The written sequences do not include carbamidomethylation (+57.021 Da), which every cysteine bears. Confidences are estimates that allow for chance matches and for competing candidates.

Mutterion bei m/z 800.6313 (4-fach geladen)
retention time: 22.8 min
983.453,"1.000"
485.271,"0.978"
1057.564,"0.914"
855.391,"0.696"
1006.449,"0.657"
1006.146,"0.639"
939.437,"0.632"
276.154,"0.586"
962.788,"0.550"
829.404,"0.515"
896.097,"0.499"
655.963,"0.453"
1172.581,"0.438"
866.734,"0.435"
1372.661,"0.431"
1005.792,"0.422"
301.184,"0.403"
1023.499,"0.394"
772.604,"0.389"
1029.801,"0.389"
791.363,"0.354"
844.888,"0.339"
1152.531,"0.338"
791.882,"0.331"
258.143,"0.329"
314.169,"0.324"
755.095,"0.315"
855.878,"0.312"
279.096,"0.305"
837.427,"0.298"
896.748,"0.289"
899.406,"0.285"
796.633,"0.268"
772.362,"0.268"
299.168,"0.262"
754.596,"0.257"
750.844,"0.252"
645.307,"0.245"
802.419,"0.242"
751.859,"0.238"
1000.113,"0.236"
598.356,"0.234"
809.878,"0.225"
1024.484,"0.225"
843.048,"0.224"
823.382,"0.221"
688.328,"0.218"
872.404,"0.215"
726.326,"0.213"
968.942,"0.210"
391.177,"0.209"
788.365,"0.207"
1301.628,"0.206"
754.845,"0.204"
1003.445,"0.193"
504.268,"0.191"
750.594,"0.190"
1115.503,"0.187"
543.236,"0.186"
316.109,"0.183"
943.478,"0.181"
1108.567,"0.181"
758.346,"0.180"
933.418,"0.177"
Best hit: LAEAEAEPDKEEAKAN(deam)AAAHEWYVAIDEK - strong
Theoretical neutral mass: 3198.4993 Da
Precursor mass error: -1.0 ppm
Explained intensity: 35%
Bonds covered: 15 of 28
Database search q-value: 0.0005
Order taken from the database: L1-A2, A4-E5, P8-K14, Y23-A25, E28-K29
Fragment matches:
y(2)-H2O+ 258.143
y(2)+ 276.154
b(3)+ 314.169
y(3)+ 391.177
y(4)+ 504.268
y(10)++ 645.307
b(21)+++ 726.326
y(13)++ 751.859
y(27)++++ 754.596
y(27)++++ isotope 754.845
y(27)++++ 2nd isotope 755.095
b(22)+++ 788.365
b(15)++ 791.882
y(22)+++ 829.404
y(7)+ 837.427
y(15)++ 844.888
y(23)+++ 872.404
y(24)+++ 896.097
b(25)+++ 899.406
y(26)+++ 962.788
y(27)+++ 1005.792
y(8)+ 1023.499
b(20)++ 1024.484
y(9)+ 1152.531

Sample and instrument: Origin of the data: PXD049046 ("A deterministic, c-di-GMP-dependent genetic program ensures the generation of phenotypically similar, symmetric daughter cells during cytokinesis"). In terms of species, the sample is from Myxococcus xanthus. Experimental condition: material: cells; treatment: biotin 100 µM and cephalexin 35 µg/ml; time: 4 h; medium: 1% CTT liquid medium; extract: streptavidin enrichment of biotinylated proteins, on-bead tryptic digest. Digestion: trypsin. Data were collected with HCD fragmentation on Orbitrap Exploris 480.